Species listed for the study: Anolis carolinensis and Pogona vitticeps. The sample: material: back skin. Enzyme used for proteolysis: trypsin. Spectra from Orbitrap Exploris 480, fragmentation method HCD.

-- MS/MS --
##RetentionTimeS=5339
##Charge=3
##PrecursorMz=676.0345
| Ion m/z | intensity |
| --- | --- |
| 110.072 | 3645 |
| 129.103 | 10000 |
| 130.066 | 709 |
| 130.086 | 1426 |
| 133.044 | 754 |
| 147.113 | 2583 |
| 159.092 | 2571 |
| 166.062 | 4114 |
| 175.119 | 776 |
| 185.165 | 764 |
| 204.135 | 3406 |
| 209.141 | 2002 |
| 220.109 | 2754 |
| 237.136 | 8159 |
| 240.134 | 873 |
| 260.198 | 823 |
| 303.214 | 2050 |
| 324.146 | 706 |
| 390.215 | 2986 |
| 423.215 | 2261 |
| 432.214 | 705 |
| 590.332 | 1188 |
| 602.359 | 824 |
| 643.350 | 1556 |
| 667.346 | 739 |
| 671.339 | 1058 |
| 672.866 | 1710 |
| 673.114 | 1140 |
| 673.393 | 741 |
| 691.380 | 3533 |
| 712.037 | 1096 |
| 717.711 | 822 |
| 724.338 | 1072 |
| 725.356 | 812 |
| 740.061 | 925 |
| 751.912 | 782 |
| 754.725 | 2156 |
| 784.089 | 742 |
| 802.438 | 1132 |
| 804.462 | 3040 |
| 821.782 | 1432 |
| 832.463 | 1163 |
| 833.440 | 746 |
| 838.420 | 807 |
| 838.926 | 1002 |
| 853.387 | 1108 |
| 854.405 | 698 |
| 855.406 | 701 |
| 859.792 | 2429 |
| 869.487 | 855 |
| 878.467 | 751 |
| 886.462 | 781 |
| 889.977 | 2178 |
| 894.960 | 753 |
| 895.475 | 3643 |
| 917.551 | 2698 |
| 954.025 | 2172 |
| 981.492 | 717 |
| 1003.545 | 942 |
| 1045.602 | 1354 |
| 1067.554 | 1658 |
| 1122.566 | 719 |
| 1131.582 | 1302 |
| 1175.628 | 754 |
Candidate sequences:
1. VHWTAEEKQLITSLWGK - confident, 99%
Modifications: none
Chemical formula: C94H144N24O26
Mass error: +6.6 ppm
Intensity explained: 54%
Bond coverage: 13 of 16
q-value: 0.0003
Protein match: Hemoglobin subunit beta-1-like (LOC110078124, A0A6J0TGC1)
Order not shown by the fragments: V1-H2, A5-E6, S13-L14
Labelled peaks:
- y1, 147.113
- y2, 204.135
- y3, 390.215
- y5, 590.332
- y6, 691.380
- y7, 804.462
- y8, 917.551
- y9, 1045.602
- y13^2+, 751.912
- y14^2+, 802.438
- y15^2+, 895.475
- b2, 237.136
- b3, 423.215
- b6, 724.338
- b7, 853.387
- b8, 981.492
- y1-H2O, 129.103
- y1-NH3, 130.086
- a2, 209.141
- int. HW, 324.146
- immonium H, 110.072
- immonium W, 159.092